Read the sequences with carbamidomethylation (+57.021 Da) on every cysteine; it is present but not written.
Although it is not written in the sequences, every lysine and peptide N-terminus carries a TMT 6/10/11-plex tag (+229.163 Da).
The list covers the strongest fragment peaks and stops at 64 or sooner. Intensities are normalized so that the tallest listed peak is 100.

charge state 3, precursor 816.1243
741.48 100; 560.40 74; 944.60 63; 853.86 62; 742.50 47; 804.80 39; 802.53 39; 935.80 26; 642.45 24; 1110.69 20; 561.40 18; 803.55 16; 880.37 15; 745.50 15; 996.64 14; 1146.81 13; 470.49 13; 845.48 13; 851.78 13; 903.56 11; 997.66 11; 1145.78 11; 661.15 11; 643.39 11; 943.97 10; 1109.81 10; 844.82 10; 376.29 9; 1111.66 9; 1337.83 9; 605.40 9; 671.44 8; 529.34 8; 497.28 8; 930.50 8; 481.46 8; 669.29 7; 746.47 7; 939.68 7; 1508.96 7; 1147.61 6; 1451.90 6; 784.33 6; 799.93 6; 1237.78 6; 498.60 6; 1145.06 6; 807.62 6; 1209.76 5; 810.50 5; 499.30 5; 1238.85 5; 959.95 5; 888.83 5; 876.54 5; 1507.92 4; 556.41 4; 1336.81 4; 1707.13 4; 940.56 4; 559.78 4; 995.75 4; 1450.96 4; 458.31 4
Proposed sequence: NNALVPGTIQVNGHGGQPSK
Probability correct: 99%
Mods: only the fixed ones | Precursor error: +0.7 ppm | Intensity explained: 69% | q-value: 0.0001 | From protein: PH-interacting protein (PHIP, Q8WWQ0) | Residues: 1614-1633 | Protein's organism: Homo sapiens | Neutral mass: 2445.351 Da | Order not shown by the fragments: N1-N2, G7-I9, N12-G13, P18-S19
Ions assigned: b5 741.48, y3 560.40, y15²⁺ 853.86, b5 13C 742.50, y14²⁺ 804.80, y6 802.53, b4 642.45, y9 1110.69, y3 13C 561.40, y6 13C 803.55, b16²⁺ 880.37, y5 745.50, y8 or b8 996.64, y7²⁺ 470.49, b15²⁺ 851.78, b4 13C 643.39, b17²⁺ 943.97, b9 1109.81, y1 376.29, y9 13C 1111.66, y11 1337.83, y10²⁺ 605.40, y4-NH3 671.44, b3 529.34, y5 13C 746.47, y7 939.68, b10 1237.78, y10 1209.76, b10 13C 1238.85, b13 1507.92, b11 1336.81, y7 13C 940.56, b2 458.31

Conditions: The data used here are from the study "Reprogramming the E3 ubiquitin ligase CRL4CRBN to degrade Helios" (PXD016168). Species sampled: Homo sapiens. The sample: run type: fraction series; strain: Jurkat; material: cells; health: T-cell acute lymphoblastic leukemia cell line; time: 4 hours; tmt channels: vehicle (DMSO) x3, ALV1 1 µM, ALV2 1 µM; fraction: 14. The protease used was trypsin. The instrument was Orbitrap Fusion Lumos, and the fragmentation method was CID. MS2 resolution: low (0.5 m/z tolerance).